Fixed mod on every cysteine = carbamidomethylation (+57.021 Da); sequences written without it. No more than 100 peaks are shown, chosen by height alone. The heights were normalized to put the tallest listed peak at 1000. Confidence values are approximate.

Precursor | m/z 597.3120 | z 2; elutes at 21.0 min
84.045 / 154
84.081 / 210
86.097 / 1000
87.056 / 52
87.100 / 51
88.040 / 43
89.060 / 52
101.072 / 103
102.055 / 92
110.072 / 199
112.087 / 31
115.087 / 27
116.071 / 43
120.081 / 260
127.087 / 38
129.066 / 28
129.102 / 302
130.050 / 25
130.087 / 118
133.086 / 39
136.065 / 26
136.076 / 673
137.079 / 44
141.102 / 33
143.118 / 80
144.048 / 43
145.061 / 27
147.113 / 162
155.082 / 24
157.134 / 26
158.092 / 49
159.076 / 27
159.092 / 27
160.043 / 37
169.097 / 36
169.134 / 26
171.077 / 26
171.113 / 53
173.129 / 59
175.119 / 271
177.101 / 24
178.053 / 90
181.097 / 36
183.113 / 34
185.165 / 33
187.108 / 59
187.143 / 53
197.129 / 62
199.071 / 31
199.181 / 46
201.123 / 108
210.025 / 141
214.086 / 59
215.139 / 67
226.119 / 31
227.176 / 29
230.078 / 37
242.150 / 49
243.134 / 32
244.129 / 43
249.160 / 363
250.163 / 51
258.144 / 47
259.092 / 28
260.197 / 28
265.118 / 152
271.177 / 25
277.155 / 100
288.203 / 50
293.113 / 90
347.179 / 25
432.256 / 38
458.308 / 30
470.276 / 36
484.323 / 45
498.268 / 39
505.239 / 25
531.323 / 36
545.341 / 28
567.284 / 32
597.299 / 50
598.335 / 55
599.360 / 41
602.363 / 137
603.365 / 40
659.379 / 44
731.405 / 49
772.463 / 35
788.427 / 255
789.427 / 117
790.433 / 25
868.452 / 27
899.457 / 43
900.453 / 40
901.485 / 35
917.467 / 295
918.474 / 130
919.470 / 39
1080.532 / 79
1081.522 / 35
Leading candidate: IYEGEGSGLIR [0.99]
Modified residues: none | Elemental formula: C52H84N14O18 | Precursor mass error: +0.5 ppm | Bond coverage: 9 of 10 | Source protein: NADH-ubiquinone oxidoreductase chain 6 (MT-ND6, P03923) | Protein positions: 126-136 | Termini: one end was not made by the enzyme | Order not fixed by the main ion series: G8-L9
Annotation: immonium E-H2O 84.045, immonium L/I 86.097, immonium L/I isotope 87.100, immonium E 102.055, immonium R-NH3 112.087, immonium Y 136.076, immonium Y isotope 137.079, GL-CO internal 143.118, GS internal 145.061, y1-NH3 158.092, GL internal 171.113, y1 175.119, LI-CO internal 199.181, LI internal 227.176, a2 249.160, a2 isotope 250.163, SGL internal 258.144, YE-CO internal 265.118, y2-NH3 271.177, b2 277.155, y2 288.203, YE internal 293.113, y4 458.308, y5 545.341, y6 602.363, y6 isotope 603.365, y7 731.405, y8 788.427, y8 isotope 789.427, y8 2nd isotope 790.433, y9-H2O 899.457, y9-H2O isotope 900.453, y9 917.467, y9 isotope 918.474, y9 2nd isotope 919.470, y10 1080.532

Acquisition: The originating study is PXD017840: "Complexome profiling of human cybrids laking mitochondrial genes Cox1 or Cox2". Sample organism: Homo sapiens. Recorded for this sample: run type: fraction series; strain: 143B osteosarcoma-derived cybrid; genotype: lacking mitochondrial MT-CO2 (Cox2); extract: blue-native gel slice, in-gel tryptic digest; fraction: 36. Proteolytic enzyme: trypsin. The spectra come from Q Exactive, and fragmentation was by HCD.